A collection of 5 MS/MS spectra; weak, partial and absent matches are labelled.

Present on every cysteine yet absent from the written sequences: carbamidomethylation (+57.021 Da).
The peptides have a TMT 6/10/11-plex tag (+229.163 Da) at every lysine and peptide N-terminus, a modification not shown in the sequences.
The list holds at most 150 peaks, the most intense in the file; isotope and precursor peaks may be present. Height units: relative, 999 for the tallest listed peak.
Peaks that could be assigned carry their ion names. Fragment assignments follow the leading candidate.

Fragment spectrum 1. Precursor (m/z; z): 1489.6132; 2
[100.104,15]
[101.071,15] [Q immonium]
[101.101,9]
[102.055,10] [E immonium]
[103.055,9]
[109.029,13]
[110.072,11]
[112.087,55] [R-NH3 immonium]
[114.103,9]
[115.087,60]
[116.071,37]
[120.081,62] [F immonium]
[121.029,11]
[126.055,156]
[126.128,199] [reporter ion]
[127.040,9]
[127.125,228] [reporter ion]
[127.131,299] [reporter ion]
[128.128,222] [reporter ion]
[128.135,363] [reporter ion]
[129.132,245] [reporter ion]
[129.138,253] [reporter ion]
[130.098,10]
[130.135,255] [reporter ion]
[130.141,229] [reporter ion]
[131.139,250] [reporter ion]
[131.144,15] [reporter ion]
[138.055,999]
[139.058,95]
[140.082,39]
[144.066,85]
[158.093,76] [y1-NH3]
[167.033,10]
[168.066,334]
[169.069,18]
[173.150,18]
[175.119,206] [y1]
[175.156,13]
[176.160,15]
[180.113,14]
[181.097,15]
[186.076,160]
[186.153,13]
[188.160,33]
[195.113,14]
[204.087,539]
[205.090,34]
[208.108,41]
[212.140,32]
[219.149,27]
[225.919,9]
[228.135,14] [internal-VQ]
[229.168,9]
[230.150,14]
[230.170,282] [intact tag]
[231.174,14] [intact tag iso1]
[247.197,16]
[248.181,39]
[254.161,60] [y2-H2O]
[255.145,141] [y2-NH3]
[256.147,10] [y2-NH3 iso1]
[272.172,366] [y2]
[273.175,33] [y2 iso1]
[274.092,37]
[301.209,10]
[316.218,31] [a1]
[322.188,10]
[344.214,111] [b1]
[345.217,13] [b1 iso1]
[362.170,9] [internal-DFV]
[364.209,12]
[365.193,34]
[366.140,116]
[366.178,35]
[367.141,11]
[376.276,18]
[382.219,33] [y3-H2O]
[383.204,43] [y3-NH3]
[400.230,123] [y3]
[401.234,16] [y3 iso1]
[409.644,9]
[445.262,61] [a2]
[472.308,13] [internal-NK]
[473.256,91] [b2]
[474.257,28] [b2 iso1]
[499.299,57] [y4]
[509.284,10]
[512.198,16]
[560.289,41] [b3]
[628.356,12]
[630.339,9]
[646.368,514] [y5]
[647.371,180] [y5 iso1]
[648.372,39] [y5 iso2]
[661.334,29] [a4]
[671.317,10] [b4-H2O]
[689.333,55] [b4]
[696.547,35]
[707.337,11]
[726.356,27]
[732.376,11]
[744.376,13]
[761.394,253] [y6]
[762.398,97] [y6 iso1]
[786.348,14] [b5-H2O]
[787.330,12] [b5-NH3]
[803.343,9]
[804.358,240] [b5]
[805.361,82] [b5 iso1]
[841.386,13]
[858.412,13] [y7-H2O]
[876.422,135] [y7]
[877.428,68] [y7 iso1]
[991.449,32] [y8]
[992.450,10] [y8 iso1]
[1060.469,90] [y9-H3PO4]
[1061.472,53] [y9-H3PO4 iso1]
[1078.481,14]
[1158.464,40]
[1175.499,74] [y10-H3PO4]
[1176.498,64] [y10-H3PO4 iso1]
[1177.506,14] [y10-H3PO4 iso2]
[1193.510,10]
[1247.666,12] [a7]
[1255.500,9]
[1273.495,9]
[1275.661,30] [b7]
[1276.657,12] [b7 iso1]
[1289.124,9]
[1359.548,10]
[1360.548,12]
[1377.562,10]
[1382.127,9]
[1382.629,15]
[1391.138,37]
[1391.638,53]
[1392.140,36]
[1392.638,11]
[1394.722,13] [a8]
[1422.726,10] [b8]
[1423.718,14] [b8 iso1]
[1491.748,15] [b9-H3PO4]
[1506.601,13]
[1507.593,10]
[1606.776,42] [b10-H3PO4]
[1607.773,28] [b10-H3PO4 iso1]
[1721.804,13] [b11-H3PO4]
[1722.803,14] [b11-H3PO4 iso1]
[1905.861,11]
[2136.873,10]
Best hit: NESEDNKFS(ph)DDS(ph)DDDFVQPR at M+1
Posterior probability: 99%
Not ruled out: none
Calculated mass: 2976.2105 Da; Share of listed intensity explained: 65%; Neutral mass: 2977.212 Da (M+1 peak)

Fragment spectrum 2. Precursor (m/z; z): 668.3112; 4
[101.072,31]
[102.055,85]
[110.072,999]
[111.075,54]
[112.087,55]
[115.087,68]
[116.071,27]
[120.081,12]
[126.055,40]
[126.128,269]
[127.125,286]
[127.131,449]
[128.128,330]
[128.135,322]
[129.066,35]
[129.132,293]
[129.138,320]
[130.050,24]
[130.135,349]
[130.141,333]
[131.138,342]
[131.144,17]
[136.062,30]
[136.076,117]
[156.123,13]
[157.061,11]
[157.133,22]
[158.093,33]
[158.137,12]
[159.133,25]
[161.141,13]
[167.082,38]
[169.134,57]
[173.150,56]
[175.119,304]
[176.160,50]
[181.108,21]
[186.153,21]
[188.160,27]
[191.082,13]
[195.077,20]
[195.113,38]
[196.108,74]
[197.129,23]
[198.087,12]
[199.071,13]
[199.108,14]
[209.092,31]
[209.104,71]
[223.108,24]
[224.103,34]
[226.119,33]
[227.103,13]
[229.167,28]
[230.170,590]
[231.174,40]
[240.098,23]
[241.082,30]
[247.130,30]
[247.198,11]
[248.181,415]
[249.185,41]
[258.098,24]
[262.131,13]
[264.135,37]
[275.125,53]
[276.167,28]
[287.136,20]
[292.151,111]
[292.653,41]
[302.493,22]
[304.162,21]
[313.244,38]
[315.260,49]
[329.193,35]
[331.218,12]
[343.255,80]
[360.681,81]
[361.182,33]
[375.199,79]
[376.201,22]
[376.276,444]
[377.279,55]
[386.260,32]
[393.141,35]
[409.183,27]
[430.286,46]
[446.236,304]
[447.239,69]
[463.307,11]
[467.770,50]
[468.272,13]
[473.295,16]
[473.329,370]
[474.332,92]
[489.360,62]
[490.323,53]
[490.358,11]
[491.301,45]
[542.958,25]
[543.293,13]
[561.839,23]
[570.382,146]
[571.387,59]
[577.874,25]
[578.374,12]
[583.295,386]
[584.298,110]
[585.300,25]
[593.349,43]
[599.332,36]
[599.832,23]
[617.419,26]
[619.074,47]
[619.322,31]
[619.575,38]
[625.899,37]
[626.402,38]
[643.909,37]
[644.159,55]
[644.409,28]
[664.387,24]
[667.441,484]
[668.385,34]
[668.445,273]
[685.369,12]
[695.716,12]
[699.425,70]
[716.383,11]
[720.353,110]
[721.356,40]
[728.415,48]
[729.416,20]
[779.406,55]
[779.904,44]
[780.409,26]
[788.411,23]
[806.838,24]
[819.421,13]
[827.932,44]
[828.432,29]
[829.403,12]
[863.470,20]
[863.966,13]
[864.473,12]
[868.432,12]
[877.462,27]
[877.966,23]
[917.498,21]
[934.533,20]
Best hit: unidentified
Neutral mass: 2669.216 Da

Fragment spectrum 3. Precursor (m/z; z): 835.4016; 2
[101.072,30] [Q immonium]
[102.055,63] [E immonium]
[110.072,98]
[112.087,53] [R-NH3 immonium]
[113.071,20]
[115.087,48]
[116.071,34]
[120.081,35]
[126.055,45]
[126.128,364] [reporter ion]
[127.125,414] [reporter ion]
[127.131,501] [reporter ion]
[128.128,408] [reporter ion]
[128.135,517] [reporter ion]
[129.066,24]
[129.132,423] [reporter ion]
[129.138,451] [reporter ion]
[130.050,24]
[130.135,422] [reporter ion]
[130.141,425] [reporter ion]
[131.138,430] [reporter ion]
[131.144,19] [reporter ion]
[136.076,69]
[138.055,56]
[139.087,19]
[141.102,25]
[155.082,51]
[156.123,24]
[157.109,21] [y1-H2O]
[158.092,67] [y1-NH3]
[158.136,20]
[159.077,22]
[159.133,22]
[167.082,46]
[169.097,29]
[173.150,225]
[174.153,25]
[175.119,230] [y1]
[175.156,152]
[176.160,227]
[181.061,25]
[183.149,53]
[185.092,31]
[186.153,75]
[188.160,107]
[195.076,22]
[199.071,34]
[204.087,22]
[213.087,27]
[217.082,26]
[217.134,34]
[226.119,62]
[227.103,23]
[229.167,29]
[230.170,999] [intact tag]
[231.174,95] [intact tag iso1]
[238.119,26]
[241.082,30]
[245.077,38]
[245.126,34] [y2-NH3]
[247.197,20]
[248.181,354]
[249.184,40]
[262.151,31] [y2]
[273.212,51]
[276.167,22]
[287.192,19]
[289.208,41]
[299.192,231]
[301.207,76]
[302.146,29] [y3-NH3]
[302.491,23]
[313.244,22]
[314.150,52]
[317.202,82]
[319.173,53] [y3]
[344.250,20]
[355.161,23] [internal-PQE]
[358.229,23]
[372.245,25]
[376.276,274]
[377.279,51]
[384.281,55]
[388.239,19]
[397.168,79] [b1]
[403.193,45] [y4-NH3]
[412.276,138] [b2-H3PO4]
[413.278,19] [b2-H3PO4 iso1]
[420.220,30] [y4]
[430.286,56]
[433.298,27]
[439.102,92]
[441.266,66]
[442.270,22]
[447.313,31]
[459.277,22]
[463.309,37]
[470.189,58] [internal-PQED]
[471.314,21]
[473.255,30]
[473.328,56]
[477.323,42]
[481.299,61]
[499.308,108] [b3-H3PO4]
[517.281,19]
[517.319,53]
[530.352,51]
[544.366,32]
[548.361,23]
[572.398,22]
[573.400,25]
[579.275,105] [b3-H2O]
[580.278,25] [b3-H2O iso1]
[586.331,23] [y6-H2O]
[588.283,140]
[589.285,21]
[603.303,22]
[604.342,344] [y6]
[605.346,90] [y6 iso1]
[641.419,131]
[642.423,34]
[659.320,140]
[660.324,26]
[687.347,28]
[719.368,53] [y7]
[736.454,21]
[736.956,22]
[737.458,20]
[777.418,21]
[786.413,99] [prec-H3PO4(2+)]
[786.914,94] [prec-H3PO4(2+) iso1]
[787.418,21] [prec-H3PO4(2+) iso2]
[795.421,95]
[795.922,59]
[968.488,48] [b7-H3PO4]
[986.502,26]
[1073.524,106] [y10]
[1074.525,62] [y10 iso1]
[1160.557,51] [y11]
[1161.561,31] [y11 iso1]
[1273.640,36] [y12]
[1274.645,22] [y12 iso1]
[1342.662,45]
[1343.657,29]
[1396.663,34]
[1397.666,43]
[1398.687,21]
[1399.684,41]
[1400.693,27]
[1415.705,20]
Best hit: S(ph)LSPQEDALTGSR
Posterior probability: 98%
Not ruled out: none
Calculated mass: 1668.7923 Da; Error: -2.2 ppm; Share of listed intensity explained: 59%; Neutral mass: 1668.789 Da

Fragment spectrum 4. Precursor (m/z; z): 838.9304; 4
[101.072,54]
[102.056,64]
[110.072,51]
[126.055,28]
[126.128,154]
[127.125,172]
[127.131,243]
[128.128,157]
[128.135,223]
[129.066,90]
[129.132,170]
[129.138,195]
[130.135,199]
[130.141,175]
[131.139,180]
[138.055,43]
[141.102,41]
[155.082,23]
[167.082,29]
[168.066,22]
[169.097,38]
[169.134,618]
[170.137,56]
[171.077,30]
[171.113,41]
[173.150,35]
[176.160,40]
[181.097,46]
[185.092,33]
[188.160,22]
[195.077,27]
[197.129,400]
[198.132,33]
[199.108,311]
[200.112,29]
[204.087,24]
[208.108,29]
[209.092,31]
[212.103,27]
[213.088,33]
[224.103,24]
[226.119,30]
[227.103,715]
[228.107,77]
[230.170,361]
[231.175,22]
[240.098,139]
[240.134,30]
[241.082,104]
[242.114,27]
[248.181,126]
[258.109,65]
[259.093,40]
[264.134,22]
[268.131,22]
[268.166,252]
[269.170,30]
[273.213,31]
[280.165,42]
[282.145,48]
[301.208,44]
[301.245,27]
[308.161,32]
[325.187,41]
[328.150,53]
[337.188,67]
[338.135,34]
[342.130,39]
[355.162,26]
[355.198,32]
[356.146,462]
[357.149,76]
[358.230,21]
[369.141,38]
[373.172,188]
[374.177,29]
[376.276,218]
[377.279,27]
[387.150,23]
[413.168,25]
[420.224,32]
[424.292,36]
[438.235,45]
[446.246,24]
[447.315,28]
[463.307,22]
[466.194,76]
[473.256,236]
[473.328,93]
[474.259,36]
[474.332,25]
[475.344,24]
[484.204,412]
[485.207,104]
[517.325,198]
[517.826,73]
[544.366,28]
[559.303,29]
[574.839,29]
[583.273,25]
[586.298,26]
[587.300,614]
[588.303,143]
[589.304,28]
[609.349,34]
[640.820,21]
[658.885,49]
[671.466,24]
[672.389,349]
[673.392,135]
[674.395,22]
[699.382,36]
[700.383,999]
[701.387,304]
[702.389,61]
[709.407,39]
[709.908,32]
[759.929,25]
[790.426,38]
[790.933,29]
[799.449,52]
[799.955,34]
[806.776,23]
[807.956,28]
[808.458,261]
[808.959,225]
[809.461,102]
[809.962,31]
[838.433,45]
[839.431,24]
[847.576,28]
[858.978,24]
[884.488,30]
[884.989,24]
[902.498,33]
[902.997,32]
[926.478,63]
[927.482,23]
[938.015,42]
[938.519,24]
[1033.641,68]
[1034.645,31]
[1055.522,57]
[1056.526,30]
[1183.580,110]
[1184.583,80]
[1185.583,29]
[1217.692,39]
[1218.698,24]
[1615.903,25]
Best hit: no confident match
Neutral mass: 3351.692 Da

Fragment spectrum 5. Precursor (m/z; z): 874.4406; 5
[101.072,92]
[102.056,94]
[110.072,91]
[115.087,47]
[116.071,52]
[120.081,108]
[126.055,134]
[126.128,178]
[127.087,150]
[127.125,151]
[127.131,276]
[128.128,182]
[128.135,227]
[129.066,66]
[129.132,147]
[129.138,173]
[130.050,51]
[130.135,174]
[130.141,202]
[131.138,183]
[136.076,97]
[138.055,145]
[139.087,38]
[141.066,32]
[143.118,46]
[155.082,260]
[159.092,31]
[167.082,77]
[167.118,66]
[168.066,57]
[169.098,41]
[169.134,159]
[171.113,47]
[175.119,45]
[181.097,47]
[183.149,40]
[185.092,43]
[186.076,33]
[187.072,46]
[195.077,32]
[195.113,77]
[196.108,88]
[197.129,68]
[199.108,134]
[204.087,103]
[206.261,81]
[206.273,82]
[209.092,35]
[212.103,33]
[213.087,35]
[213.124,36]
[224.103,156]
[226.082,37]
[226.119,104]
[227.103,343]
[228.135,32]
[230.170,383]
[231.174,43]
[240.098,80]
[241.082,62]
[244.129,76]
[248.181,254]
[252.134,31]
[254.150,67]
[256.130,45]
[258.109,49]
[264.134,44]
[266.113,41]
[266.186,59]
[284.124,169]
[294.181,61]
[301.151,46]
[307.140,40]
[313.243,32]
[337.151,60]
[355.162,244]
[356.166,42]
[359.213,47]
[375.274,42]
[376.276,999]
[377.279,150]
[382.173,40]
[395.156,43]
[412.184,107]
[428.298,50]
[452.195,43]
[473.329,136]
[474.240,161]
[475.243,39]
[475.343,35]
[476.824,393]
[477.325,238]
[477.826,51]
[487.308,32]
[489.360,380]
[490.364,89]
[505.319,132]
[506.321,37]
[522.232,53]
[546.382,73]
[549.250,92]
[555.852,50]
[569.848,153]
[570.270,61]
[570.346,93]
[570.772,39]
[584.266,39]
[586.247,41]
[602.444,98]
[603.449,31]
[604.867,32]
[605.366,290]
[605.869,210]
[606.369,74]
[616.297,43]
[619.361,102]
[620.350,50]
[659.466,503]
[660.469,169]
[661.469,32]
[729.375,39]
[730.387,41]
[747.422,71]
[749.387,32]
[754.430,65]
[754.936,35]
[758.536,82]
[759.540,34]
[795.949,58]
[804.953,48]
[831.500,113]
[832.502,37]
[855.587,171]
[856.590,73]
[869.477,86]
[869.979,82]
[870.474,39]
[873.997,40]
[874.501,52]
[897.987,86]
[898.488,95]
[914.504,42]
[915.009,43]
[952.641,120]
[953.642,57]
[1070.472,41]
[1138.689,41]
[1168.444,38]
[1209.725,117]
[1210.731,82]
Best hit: none found
Neutral mass: 4367.167 Da

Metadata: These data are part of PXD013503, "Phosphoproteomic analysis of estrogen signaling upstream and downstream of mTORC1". Sample origin: Homo sapiens. MS used: Q Exactive.